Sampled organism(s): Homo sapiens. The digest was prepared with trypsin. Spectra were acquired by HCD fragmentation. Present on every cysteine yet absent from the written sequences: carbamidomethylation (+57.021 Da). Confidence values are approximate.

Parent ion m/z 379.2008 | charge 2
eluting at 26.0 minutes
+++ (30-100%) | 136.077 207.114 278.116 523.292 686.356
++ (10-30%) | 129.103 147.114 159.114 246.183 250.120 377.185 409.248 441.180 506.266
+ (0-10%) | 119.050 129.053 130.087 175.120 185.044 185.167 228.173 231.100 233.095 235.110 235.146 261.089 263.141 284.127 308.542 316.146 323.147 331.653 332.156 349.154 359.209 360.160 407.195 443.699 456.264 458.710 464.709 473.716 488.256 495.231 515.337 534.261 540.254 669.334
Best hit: AYNYVK
Estimated probability: 0.99
Modified residues: none
Calculated monoisotopic mass: 756.3806 Da
Error: +8.4 ppm
Bond coverage: 5 of 5
Residues whose order the peaks leave open: none
Explained peaks: 129.103 = y1-H2O | 130.087 = y1-NH3 | 136.077 = immonium Y | 147.114 = y1 | 207.114 = a2 | 228.173 = y2-H2O | 235.110 = b2 | 235.146 = internal-YV-CO | 246.183 = y2 | 250.120 = internal-YN-CO | 263.141 = internal-YV | 278.116 = internal-YN | 349.154 = b3 | 377.185 = internal-NYV | 409.248 = y3 | 441.180 = internal-YNY | 506.266 = y4-NH3 | 523.292 = y4 | 669.334 = y5-NH3 | 686.356 = y5